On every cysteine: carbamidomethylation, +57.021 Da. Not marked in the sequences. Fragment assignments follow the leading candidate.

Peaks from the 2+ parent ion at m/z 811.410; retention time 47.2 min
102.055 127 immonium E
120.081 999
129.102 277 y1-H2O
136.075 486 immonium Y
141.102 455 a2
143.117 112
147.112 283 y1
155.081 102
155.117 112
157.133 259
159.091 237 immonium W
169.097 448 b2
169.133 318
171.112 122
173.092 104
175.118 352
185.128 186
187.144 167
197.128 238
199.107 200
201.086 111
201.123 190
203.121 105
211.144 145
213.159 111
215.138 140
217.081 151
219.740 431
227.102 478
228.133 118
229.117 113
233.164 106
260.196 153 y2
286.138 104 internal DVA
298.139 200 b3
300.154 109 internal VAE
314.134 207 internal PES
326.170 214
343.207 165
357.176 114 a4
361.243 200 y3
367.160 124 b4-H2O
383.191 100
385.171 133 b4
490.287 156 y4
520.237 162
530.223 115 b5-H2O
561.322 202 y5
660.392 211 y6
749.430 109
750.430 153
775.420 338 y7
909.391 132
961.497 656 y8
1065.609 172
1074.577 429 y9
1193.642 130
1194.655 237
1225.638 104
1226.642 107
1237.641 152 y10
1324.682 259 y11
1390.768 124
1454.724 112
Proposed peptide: APESYLWDVAETIK
Match confidence: 99%
Lower-ranked matches: none
Modified residues: none
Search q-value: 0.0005
Order taken from the database: A1-P2

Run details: The sample: organism: Homo sapiens; material: ancient dental calculus; protein fraction: insoluble (GuHCl). The digest was prepared with trypsin.